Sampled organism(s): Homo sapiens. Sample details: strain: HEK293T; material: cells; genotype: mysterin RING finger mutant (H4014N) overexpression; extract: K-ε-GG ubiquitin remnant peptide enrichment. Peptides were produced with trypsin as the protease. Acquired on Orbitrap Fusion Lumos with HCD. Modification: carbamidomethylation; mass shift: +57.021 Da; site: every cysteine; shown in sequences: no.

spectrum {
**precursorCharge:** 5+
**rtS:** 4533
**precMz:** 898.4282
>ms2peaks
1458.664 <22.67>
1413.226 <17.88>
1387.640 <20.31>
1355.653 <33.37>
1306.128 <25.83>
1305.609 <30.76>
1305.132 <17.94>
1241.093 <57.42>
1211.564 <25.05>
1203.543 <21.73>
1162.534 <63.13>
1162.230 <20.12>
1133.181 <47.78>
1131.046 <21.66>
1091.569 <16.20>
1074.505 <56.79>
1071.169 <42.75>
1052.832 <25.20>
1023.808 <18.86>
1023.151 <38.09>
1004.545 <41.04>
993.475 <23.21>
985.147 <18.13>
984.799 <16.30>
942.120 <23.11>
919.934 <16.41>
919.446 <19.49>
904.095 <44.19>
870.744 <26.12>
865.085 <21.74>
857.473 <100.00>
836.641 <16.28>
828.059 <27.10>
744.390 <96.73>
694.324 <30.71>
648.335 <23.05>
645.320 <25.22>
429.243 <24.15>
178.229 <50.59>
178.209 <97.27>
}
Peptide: KNTDSVVIFSGEGSDELTQGYIYFHK[GG]APSPEKAEEESER
Match confidence: probable, 90%
Intensity explained: 63% | Bond coverage: 17 of 38 | From protein: Asparagine synthetase [glutamine-hydrolyzing] (ASNS, P08243) | Protein positions: 354-392
Marked peaks:
1203.543 y10
1387.640 y12
694.324 y12²⁺
1458.664 y13
919.446 y15²⁺
1074.505 y17²⁺
1131.046 y18²⁺
1241.093 y20²⁺
1305.132 y21²⁺
1355.653 y22²⁺
904.095 y22³⁺
984.799 y24³⁺
1023.151 y25³⁺
1071.169 y27³⁺
1133.181 y29³⁺
645.320 b6
744.390 b7
857.473 b8
429.243 b8²⁺
1004.545 b9
1091.569 b10
1162.534 b22-NH3²⁺